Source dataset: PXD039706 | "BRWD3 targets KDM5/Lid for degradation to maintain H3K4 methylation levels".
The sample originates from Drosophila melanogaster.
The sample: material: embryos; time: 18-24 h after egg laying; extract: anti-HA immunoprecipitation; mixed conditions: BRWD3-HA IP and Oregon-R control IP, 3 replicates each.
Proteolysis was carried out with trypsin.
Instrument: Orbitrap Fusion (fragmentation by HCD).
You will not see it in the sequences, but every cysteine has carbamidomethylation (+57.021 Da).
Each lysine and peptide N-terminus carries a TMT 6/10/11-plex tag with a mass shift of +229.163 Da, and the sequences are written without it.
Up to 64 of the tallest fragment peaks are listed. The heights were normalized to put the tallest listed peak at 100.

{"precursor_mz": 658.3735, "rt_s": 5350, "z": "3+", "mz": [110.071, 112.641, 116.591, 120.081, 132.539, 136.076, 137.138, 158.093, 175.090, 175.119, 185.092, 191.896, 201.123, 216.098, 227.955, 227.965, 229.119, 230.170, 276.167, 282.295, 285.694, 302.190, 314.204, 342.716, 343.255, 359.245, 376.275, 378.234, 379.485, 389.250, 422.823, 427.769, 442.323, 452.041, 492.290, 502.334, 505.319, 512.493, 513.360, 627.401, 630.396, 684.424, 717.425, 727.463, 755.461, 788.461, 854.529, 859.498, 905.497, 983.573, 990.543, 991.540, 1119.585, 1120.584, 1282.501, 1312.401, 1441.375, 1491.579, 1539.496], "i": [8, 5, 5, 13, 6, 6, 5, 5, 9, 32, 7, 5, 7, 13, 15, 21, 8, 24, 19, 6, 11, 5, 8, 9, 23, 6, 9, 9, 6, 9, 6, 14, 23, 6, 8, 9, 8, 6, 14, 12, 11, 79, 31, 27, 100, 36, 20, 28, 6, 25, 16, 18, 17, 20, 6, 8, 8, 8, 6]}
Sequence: LVAGGGAVEMAASQLLTR (99%)
Modifications: only the fixed ones
Chemical formula: C82[13C]4H150N23[15N]O26S
Error: +0.4 ppm
Cleavages seen: 16 of 17
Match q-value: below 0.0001
Protein match: T-complex protein 1 subunit gamma (CCT3, P48605)
Residues: 409-426
Species: Drosophila melanogaster
Neutral mass: 1972.099 Da
Peak assignments: [(158.093, "y1-NH3"), (175.119, "y1"), (201.123, "VE-CO internal"), (216.098, "SQ internal"), (229.119, "VE internal"), (230.170, "whole tag"), (276.167, "y2"), (343.255, "b1"), (389.250, "y3"), (442.323, "b2"), (502.334, "y4"), (513.360, "b3"), (627.401, "b5"), (630.396, "y5"), (684.424, "b6"), (717.425, "y6"), (727.463, "a7"), (755.461, "b7"), (788.461, "y7"), (854.529, "b8"), (859.498, "y8"), (983.573, "b9"), (990.543, "y9"), (991.540, "y9 iso1"), (1119.585, "y10"), (1120.584, "y10 iso1")]